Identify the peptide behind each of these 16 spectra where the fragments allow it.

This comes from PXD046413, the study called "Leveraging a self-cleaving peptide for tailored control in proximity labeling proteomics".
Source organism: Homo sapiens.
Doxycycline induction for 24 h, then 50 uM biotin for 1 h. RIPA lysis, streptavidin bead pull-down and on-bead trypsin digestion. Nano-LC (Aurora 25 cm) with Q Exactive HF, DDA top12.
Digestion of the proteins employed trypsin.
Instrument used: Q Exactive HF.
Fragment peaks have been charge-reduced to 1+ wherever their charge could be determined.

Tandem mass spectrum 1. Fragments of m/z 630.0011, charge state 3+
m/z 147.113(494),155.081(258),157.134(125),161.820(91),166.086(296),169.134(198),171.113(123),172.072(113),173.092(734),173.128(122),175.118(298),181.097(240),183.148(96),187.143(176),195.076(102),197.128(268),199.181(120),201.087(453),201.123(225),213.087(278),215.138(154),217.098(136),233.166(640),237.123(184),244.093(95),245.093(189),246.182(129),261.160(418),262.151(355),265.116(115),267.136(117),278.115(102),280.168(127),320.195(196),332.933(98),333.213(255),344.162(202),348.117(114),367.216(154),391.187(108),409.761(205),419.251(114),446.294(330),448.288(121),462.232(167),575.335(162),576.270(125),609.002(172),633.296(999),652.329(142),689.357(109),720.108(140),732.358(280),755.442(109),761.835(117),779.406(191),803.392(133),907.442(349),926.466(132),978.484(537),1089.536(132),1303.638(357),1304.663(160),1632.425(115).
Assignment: M[Oxidation]PVIKPDIANW[Dioxidation]ELSVK (85%)
Matched peaks:
m/z 147.113(494) "y1",155.081(258) "unknown",157.134(125) "unknown",161.820(91) "unknown",166.086(296) "unknown",169.134(198) "unknown",171.113(123) "unknown",172.072(113) "unknown",173.092(734) "unknown",173.128(122) "unknown",175.118(298) "unknown",181.097(240) "b2-CH4SO",183.148(96) "unknown",187.143(176) "unknown",195.076(102) "unknown",197.128(268) "unknown",199.181(120) "unknown",201.087(453) "unknown",201.123(225) "unknown",213.087(278) "unknown",215.138(154) "y4-NH3++",217.098(136) "a2",233.166(640) "unknown",237.123(184) "unknown",244.093(95) "unknown",245.093(189) "b2",246.182(129) "y2",261.160(418) "unknown",262.151(355) "unknown",265.116(115) "unknown",267.136(117) "unknown",278.115(102) "unknown",280.168(127) "unknown",320.195(196) "unknown",332.933(98) "unknown",333.213(255) "y3",344.162(202) "b3",348.117(114) "unknown",367.216(154) "unknown",391.187(108) "unknown",409.761(205) "unknown",419.251(114) "unknown",446.294(330) "y4",448.288(121) "unknown",462.232(167) "unknown",575.335(162) "y5",576.270(125) "unknown",609.002(172) "unknown",633.296(999) "unknown",652.329(142) "y11++",689.357(109) "unknown",720.108(140) "unknown",732.358(280) "unknown",755.442(109) "unknown",761.835(117) "unknown",779.406(191) "b7-H2O",803.392(133) "unknown",907.442(349) "y7",926.466(132) "unknown",978.484(537) "y8",1089.536(132) "unknown",1303.638(357) "y11",1304.663(160) "unknown",1632.425(115) "unknown".

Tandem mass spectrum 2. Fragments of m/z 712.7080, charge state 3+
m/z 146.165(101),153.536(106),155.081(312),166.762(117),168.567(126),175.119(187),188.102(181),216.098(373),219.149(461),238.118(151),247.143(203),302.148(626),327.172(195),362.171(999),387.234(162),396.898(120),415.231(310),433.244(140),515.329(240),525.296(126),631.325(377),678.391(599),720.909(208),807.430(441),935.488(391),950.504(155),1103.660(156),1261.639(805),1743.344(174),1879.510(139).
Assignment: FVDVPGFLPGTAQEYGGIIR (90%)
Matched peaks:
m/z 146.165(101) "unknown",153.536(106) "unknown",155.081(312) "PG internal",166.762(117) "unknown",168.567(126) "unknown",175.119(187) "y1",188.102(181) "unknown",216.098(373) "unknown",219.149(461) "a2",238.118(151) "unknown",247.143(203) "b2",302.148(626) "PGF internal",327.172(195) "unknown",362.171(999) "b3",387.234(162) "unknown",396.898(120) "unknown",415.231(310) "PGFL internal",433.244(140) "unknown",515.329(240) "y5",525.296(126) "unknown",631.325(377) "y12++",678.391(599) "y6",720.909(208) "unknown",807.430(441) "y7",935.488(391) "y8",950.504(155) "unknown",1103.660(156) "unknown",1261.639(805) "y12",1743.344(174) "unknown",1879.510(139) "unknown".

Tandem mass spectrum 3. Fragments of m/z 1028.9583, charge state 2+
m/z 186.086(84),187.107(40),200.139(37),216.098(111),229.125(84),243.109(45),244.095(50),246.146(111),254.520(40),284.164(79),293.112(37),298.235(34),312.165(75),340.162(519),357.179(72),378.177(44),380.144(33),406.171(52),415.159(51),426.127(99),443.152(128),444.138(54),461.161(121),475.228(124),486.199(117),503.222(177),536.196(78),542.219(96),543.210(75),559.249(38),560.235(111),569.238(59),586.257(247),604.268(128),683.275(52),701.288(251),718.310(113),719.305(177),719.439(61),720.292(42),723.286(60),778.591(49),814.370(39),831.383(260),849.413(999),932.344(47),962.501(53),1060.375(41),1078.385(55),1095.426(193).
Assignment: SGNSDVYENEIPGGQYTNL (90%)
Matched peaks:
m/z 186.086(84) "GQ internal",187.107(40) "unknown",200.139(37) "unknown",216.098(111) "TN internal",229.125(84) "unknown",243.109(45) "GGQ internal",244.095(50) "EN internal",246.146(111) "y2",254.520(40) "unknown",284.164(79) "unknown",293.112(37) "YE internal",298.235(34) "unknown",312.165(75) "unknown",340.162(519) "PGGQ internal",357.179(72) "NEI internal",378.177(44) "unknown",380.144(33) "unknown",406.171(52) "GGQY internal",415.159(51) "unknown",426.127(99) "unknown",443.152(128) "b5-H2O",444.138(54) "b5-NH3",461.161(121) "b5",475.228(124) "unknown",486.199(117) "unknown",503.222(177) "unknown",536.196(78) "unknown",542.219(96) "b6-H2O",543.210(75) "b6-NH3",559.249(38) "unknown",560.235(111) "b6",569.238(59) "unknown",586.257(247) "unknown",604.268(128) "unknown",683.275(52) "unknown",701.288(251) "unknown",718.310(113) "unknown",719.305(177) "unknown",719.439(61) "unknown",720.292(42) "unknown",723.286(60) "b7",778.591(49) "unknown",814.370(39) "unknown",831.383(260) "y8-H2O",849.413(999) "y8",932.344(47) "unknown",962.501(53) "y9",1060.375(41) "unknown",1078.385(55) "b10-NH3",1095.426(193) "b10".

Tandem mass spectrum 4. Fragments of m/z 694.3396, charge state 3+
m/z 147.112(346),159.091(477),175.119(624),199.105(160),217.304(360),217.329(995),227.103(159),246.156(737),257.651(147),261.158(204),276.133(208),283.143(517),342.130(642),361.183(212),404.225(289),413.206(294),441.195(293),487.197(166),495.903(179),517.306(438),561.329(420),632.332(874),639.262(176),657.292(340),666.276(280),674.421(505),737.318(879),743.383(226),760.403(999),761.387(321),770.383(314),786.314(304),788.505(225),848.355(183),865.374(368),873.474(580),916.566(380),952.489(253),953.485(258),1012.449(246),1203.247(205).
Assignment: FSDHVALLSVFQAW[Trp->Kynurenin]DDAR (85%)
Matched peaks:
m/z 147.112(346) "unknown",159.091(477) "imm. W",175.119(624) "y1",199.105(160) "unknown",217.304(360) "unknown",217.329(995) "unknown",227.103(159) "unknown",246.156(737) "y2",257.651(147) "unknown",261.158(204) "unknown",276.133(208) "unknown",283.143(517) "unknown",342.130(642) "unknown",361.183(212) "y3",404.225(289) "unknown",413.206(294) "unknown",441.195(293) "unknown",487.197(166) "b4",495.903(179) "unknown",517.306(438) "unknown",561.329(420) "unknown",632.332(874) "unknown",639.262(176) "unknown",657.292(340) "b6",666.276(280) "y5",674.421(505) "unknown",737.318(879) "y6",743.383(226) "unknown",760.403(999) "unknown",761.387(321) "unknown",770.383(314) "b7",786.314(304) "unknown",788.505(225) "unknown",848.355(183) "y7-NH3",865.374(368) "y7",873.474(580) "unknown",916.566(380) "unknown",952.489(253) "b9-H2O",953.485(258) "b9-H2O isotope",1012.449(246) "y8",1203.247(205) "unknown".

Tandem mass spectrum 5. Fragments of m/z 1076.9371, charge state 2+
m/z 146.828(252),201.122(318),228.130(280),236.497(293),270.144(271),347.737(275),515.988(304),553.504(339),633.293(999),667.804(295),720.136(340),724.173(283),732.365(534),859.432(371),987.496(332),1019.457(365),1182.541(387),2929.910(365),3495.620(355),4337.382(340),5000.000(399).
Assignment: no reliable match

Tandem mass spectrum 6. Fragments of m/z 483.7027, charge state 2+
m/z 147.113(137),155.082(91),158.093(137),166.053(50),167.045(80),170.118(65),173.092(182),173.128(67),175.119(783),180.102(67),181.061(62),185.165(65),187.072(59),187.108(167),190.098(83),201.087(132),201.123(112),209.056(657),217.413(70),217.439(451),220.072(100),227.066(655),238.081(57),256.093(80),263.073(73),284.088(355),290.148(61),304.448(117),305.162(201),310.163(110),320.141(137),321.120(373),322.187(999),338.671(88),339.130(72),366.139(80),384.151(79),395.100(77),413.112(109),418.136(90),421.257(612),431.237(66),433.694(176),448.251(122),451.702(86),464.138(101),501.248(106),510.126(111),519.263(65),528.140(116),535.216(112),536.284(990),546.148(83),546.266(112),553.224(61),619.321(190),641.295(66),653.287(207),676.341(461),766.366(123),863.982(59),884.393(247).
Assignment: EN[Ammonia-loss]GM[Oxidation]DVFR (75%)
Matched peaks:
m/z 147.113(137) "unknown",155.082(91) "unknown",158.093(137) "y1-NH3",166.053(50) "unknown",167.045(80) "unknown",170.118(65) "unknown",173.092(182) "unknown",173.128(67) "unknown",175.119(783) "y1",180.102(67) "unknown",181.061(62) "unknown",185.165(65) "unknown",187.072(59) "unknown",187.108(167) "unknown",190.098(83) "unknown",201.087(132) "unknown",201.123(112) "unknown",209.056(657) "b2-H2O",217.413(70) "unknown",217.439(451) "unknown",220.072(100) "unknown",227.066(655) "b2",238.081(57) "unknown",256.093(80) "a3",263.073(73) "unknown",284.088(355) "b3",290.148(61) "unknown",304.448(117) "unknown",305.162(201) "y2-NH3",310.163(110) "unknown",320.141(137) "unknown",321.120(373) "unknown",322.187(999) "y2",338.671(88) "unknown",339.130(72) "unknown",366.139(80) "unknown",384.151(79) "unknown",395.100(77) "unknown",413.112(109) "b4-H2O",418.136(90) "unknown",421.257(612) "y3",431.237(66) "unknown",433.694(176) "unknown",448.251(122) "unknown",451.702(86) "prec-CH4SO++",464.138(101) "unknown",501.248(106) "unknown",510.126(111) "unknown",519.263(65) "unknown",528.140(116) "b5-H2O",535.216(112) "unknown",536.284(990) "y4",546.148(83) "b5",546.266(112) "unknown",553.224(61) "unknown",619.321(190) "y5-CH4SO",641.295(66) "unknown",653.287(207) "unknown",676.341(461) "y6-CH4SO",766.366(123) "unknown",863.982(59) "unknown",884.393(247) "unknown".

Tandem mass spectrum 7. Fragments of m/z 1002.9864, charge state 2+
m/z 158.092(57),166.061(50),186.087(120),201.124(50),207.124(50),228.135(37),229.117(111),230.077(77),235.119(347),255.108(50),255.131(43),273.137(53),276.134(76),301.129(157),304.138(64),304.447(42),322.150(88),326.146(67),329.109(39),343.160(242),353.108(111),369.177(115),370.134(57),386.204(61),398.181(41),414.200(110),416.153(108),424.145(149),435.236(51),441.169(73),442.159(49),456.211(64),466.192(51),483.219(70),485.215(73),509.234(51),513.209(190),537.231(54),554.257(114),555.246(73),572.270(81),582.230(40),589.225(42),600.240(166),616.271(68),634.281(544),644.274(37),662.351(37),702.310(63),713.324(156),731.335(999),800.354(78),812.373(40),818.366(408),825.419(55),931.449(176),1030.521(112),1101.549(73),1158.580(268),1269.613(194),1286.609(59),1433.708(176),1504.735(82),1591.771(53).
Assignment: LDNASAFQGAVISPHYDSL (99%)
Matched peaks:
m/z 158.092(57) "NA-CO internal",166.061(50) "unknown",186.087(120) "NA internal",201.124(50) "a2",207.124(50) "PH-CO internal",228.135(37) "GAV internal",229.117(111) "b2",230.077(77) "DN internal",235.119(347) "PH internal",255.108(50) "unknown",255.131(43) "unknown",273.137(53) "unknown",276.134(76) "FQ internal",301.129(157) "HY internal",304.138(64) "SPH-H2O internal",304.447(42) "unknown",322.150(88) "SPH internal",326.146(67) "unknown",329.109(39) "unknown",343.160(242) "b3",353.108(111) "unknown",369.177(115) "unknown",370.134(57) "unknown",386.204(61) "a4",398.181(41) "PHY internal",414.200(110) "b4",416.153(108) "HYD internal",424.145(149) "unknown",435.236(51) "ISPH internal",441.169(73) "unknown",442.159(49) "unknown",456.211(64) "unknown",466.192(51) "unknown",483.219(70) "b5-H2O",485.215(73) "SPHY internal",509.234(51) "unknown",513.209(190) "PHYD internal",537.231(54) "unknown",554.257(114) "b6-H2O",555.246(73) "b6-NH3",572.270(81) "b6",582.230(40) "unknown",589.225(42) "unknown",600.240(166) "PHYDS internal",616.271(68) "y5-H2O",634.281(544) "y5",644.274(37) "unknown",662.351(37) "unknown",702.310(63) "b7-NH3",713.324(156) "y6-H2O",731.335(999) "y6",800.354(78) "y7-H2O",812.373(40) "unknown",818.366(408) "y7",825.419(55) "unknown",931.449(176) "y8",1030.521(112) "y9",1101.549(73) "y10",1158.580(268) "y11",1269.613(194) "y12-NH3",1286.609(59) "unknown",1433.708(176) "y13",1504.735(82) "y14",1591.771(53) "y15".

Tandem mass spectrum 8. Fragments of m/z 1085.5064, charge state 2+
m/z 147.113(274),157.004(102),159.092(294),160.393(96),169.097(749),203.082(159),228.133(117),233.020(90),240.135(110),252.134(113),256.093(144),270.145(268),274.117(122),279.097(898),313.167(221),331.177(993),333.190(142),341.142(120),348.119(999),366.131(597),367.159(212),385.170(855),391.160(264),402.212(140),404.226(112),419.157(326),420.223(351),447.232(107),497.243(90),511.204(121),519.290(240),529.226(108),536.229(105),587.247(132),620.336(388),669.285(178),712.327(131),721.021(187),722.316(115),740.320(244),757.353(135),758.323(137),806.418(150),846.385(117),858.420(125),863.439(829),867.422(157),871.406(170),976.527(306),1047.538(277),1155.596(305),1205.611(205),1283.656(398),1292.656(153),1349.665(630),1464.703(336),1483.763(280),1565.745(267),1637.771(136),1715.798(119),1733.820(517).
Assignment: YDSAPATDGSGTALGWTVAW[Oxidation]K (45%)
Matched peaks:
m/z 147.113(274) "y1",157.004(102) "unknown",159.092(294) "imm. W",160.393(96) "unknown",169.097(749) "AP internal",203.082(159) "unknown",228.133(117) "unknown",233.020(90) "unknown",240.135(110) "APA internal",252.134(113) "PAT-H2O internal",256.093(144) "unknown",270.145(268) "PAT internal",274.117(122) "AW[Oxidation] internal",279.097(898) "b2",313.167(221) "unknown",331.177(993) "y2-H2O",333.190(142) "unknown",341.142(120) "unknown",348.119(999) "b3-H2O",366.131(597) "b3",367.159(212) "unknown",385.170(855) "PATD internal",391.160(264) "unknown",402.212(140) "y3-H2O",404.226(112) "unknown",419.157(326) "b4-H2O",420.223(351) "y3",447.232(107) "unknown",497.243(90) "unknown",511.204(121) "unknown",519.290(240) "y4",529.226(108) "PATDGS internal",536.229(105) "unknown",587.247(132) "b6-H2O",620.336(388) "y5",669.285(178) "unknown",712.327(131) "unknown",721.021(187) "unknown",722.316(115) "unknown",740.320(244) "unknown",757.353(135) "unknown",758.323(137) "unknown",806.418(150) "y6",846.385(117) "unknown",858.420(125) "y17-H2O++",863.439(829) "y7",867.422(157) "y17++",871.406(170) "unknown",976.527(306) "y8",1047.538(277) "y9",1155.596(305) "unknown",1205.611(205) "y11",1283.656(398) "unknown",1292.656(153) "y12",1349.665(630) "y13",1464.703(336) "y14",1483.763(280) "unknown",1565.745(267) "y15",1637.771(136) "unknown",1715.798(119) "y17-H2O",1733.820(517) "y17".

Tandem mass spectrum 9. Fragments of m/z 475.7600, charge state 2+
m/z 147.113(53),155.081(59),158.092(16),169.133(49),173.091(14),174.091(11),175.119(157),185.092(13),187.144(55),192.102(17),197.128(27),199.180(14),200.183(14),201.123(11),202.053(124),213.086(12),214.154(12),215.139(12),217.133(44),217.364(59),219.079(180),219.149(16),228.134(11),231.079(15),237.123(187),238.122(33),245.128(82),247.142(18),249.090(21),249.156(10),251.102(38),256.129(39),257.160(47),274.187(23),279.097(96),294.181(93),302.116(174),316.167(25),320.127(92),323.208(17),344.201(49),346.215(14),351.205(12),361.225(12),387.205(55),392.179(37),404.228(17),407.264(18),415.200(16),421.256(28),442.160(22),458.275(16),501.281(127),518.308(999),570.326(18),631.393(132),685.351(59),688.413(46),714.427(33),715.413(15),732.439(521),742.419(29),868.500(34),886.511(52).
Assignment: AM[Oxidation]TIPFVR (99%)
Matched peaks:
m/z 147.113(53) "unknown",155.081(59) "b2-CH4SO",158.092(16) "y1-NH3",169.133(49) "unknown",173.091(14) "unknown",174.091(11) "unknown",175.119(157) "y1",185.092(13) "unknown",187.144(55) "TI-CO internal",192.102(17) "unknown",197.128(27) "TI-H2O internal",199.180(14) "unknown",200.183(14) "unknown",201.123(11) "unknown",202.053(124) "unknown",213.086(12) "unknown",214.154(12) "unknown",215.139(12) "TI internal",217.133(44) "PF-CO internal",217.364(59) "unknown",219.079(180) "b2",219.149(16) "FV-CO internal",228.134(11) "unknown",231.079(15) "M[Oxidation]T-H2O internal",237.123(187) "unknown",238.122(33) "unknown",245.128(82) "PF internal",247.142(18) "FV internal",249.090(21) "M[Oxidation]T internal",249.156(10) "unknown",251.102(38) "unknown",256.129(39) "b3-CH4SO",257.160(47) "y2-NH3",274.187(23) "y2",279.097(96) "unknown",294.181(93) "unknown",302.116(174) "b3-H2O",316.167(25) "unknown",320.127(92) "b3",323.208(17) "unknown",344.201(49) "unknown",346.215(14) "unknown",351.205(12) "unknown",361.225(12) "unknown",387.205(55) "unknown",392.179(37) "unknown",404.228(17) "y3-NH3",407.264(18) "unknown",415.200(16) "b4-H2O",421.256(28) "y3",442.160(22) "unknown",458.275(16) "unknown",501.281(127) "y4-NH3",518.308(999) "y4",570.326(18) "unknown",631.393(132) "y5",685.351(59) "unknown",688.413(46) "unknown",714.427(33) "y6-H2O",715.413(15) "y6-NH3",732.439(521) "y6",742.419(29) "unknown",868.500(34) "unknown",886.511(52) "unknown".

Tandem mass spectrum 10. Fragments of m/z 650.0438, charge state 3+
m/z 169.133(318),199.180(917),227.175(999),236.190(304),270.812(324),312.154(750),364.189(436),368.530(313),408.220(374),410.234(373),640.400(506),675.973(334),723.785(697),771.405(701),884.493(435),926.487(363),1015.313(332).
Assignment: LIIVSNPVDILTYVAW[Trp->Kynurenin]K (20%); alternatively LLIVSNPVDILTYVAW[Trp->Kynurenin]K (20%)
These differ only by I and L, which have the same mass.
Matched peaks, taking the likeliest candidate:
m/z 169.133(318) "unknown",199.180(917) "a2",227.175(999) "b2",236.190(304) "unknown",270.812(324) "unknown",312.154(750) "PVD internal",364.189(436) "TYV internal",368.530(313) "unknown",408.220(374) "y3",410.234(373) "unknown",640.400(506) "b6",675.973(334) "unknown",723.785(697) "unknown",771.405(701) "y6",884.493(435) "y7",926.487(363) "unknown",1015.313(332) "unknown".

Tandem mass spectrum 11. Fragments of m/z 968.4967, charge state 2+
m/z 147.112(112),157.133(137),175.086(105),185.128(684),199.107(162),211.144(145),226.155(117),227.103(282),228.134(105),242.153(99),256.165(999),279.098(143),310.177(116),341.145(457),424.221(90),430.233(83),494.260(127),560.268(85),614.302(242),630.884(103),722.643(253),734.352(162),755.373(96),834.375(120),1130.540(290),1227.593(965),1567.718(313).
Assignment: LAALPENPPAIDW[Trp->Kynurenin]AYYK (85%)
Matched peaks:
m/z 147.112(112) "y1",157.133(137) "a2",175.086(105) "unknown",185.128(684) "b2",199.107(162) "PE-CO internal",211.144(145) "LP internal",226.155(117) "unknown",227.103(282) "PE internal",228.134(105) "unknown",242.153(99) "unknown",256.165(999) "b3",279.098(143) "unknown",310.177(116) "y2",341.145(457) "PEN internal",424.221(90) "unknown",430.233(83) "unknown",494.260(127) "PPAID internal",560.268(85) "unknown",614.302(242) "y10++",630.884(103) "unknown",722.643(253) "unknown",734.352(162) "y5",755.373(96) "unknown",834.375(120) "unknown",1130.540(290) "y9",1227.593(965) "y10",1567.718(313) "y13".

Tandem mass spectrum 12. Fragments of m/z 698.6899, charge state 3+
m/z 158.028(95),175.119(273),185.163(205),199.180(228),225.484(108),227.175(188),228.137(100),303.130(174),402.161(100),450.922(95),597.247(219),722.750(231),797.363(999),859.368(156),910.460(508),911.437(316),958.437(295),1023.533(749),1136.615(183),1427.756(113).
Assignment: TSNLQEADVILLVTC[+119.0041]SIR (40%)
Matched peaks:
m/z 158.028(95) "unknown",175.119(273) "y1",185.163(205) "unknown",199.180(228) "IL-CO internal",225.484(108) "unknown",227.175(188) "IL internal",228.137(100) "unknown",303.130(174) "b3",402.161(100) "unknown",450.922(95) "unknown",597.247(219) "y4",722.750(231) "unknown",797.363(999) "y6",859.368(156) "unknown",910.460(508) "unknown",911.437(316) "unknown",958.437(295) "unknown",1023.533(749) "y8",1136.615(183) "y9",1427.756(113) "unknown".

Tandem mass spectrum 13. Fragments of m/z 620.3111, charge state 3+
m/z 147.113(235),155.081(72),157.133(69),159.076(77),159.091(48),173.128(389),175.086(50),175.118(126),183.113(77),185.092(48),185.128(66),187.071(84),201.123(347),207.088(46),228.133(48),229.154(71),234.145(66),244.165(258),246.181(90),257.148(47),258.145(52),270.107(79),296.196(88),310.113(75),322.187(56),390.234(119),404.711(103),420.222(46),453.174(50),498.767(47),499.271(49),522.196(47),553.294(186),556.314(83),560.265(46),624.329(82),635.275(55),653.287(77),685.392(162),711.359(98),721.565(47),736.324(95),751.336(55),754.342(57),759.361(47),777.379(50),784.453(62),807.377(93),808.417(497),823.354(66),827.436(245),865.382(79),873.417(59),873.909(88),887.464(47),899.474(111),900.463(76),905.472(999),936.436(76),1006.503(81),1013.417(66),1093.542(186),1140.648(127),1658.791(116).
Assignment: LSLE[Methyl]GDHSTPPSAYGSVK (65%); alternatively LSLEGD[Methyl]HSTPPSAYGSVK (20%)
The site of the modification is ambiguous.
Matched peaks, taking the likeliest candidate:
m/z 147.113(235) "y1",155.081(72) "unknown",157.133(69) "unknown",159.076(77) "SA internal",159.091(48) "unknown",173.128(389) "a2",175.086(50) "unknown",175.118(126) "unknown",183.113(77) "b2-H2O",185.092(48) "PS internal",185.128(66) "unknown",187.071(84) "unknown",201.123(347) "b2",207.088(46) "unknown",228.133(48) "unknown",229.154(71) "y2-NH3",234.145(66) "unknown",244.165(258) "unknown",246.181(90) "y2",257.148(47) "LE[Methyl] internal",258.145(52) "unknown",270.107(79) "unknown",296.196(88) "b3-H2O",310.113(75) "GDH internal",322.187(56) "unknown",390.234(119) "y4",404.711(103) "y8++",420.222(46) "unknown",453.174(50) "E[Methyl]GDH internal",498.767(47) "unknown",499.271(49) "unknown",522.196(47) "unknown",553.294(186) "y5",556.314(83) "unknown",560.265(46) "unknown",624.329(82) "y6",635.275(55) "unknown",653.287(77) "unknown",685.392(162) "unknown",711.359(98) "y7",721.565(47) "unknown",736.324(95) "unknown",751.336(55) "unknown",754.342(57) "unknown",759.361(47) "unknown",777.379(50) "unknown",784.453(62) "unknown",807.377(93) "b16++",808.417(497) "y8",823.354(66) "unknown",827.436(245) "unknown",865.382(79) "unknown",873.417(59) "y17++",873.909(88) "unknown",887.464(47) "y9-H2O",899.474(111) "unknown",900.463(76) "unknown",905.472(999) "y9",936.436(76) "b9-H2O",1006.503(81) "y10",1013.417(66) "unknown",1093.542(186) "y11",1140.648(127) "unknown",1658.791(116) "y16".

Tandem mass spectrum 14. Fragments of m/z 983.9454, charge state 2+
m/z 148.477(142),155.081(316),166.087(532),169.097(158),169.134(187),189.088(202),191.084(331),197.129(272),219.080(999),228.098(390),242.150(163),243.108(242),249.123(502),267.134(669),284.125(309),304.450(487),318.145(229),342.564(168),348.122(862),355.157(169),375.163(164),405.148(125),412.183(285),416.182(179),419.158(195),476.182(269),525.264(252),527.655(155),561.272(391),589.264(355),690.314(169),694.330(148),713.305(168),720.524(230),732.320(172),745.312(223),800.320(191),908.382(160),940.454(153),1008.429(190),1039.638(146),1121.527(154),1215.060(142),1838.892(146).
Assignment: no peptide assigned

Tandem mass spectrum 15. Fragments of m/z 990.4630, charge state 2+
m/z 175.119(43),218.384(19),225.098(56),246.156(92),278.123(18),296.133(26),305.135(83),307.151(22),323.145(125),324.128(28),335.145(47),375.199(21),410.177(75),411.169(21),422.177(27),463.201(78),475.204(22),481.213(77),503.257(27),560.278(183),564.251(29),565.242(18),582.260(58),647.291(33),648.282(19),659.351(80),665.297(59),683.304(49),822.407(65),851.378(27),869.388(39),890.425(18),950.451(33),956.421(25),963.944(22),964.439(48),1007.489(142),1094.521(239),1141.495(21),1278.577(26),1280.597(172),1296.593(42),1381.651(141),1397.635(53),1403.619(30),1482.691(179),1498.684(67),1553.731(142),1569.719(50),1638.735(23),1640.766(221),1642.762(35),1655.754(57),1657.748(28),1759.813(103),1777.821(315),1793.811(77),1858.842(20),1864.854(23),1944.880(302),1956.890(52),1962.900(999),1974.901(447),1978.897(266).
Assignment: SADVQGQEKM[Oxidation]DVTAQEAR as its M+1 isotope (40%)
Matched peaks:
m/z 175.119(43) "y1",218.384(19) "unknown",225.098(56) "unknown",246.156(92) "y2",278.123(18) "unknown",296.133(26) "unknown",305.135(83) "unknown",307.151(22) "unknown",323.145(125) "unknown",324.128(28) "unknown",335.145(47) "unknown",375.199(21) "y3",410.177(75) "unknown",411.169(21) "unknown",422.177(27) "unknown",463.201(78) "unknown",475.204(22) "unknown",481.213(77) "unknown",503.257(27) "y4",560.278(183) "unknown",564.251(29) "unknown",565.242(18) "unknown",582.260(58) "unknown",647.291(33) "unknown",648.282(19) "unknown",659.351(80) "unknown",665.297(59) "unknown",683.304(49) "unknown",822.407(65) "unknown",851.378(27) "unknown",869.388(39) "unknown",890.425(18) "unknown",950.451(33) "unknown",956.421(25) "unknown",963.944(22) "unknown",964.439(48) "unknown",1007.489(142) "unknown",1094.521(239) "unknown",1141.495(21) "unknown",1278.577(26) "unknown",1280.597(172) "unknown",1296.593(42) "unknown",1381.651(141) "unknown",1397.635(53) "unknown",1403.619(30) "unknown",1482.691(179) "unknown",1498.684(67) "unknown",1553.731(142) "unknown",1569.719(50) "unknown",1638.735(23) "unknown",1640.766(221) "unknown",1642.762(35) "unknown",1655.754(57) "unknown",1657.748(28) "unknown",1759.813(103) "unknown",1777.821(315) "unknown",1793.811(77) "unknown",1858.842(20) "unknown",1864.854(23) "unknown",1944.880(302) "unknown",1956.890(52) "unknown",1962.900(999) "unknown",1974.901(447) "unknown",1978.897(266) "unknown".

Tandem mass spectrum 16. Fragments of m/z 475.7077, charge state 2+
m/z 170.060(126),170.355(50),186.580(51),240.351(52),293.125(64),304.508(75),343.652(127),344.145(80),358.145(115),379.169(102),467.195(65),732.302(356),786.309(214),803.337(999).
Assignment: unknown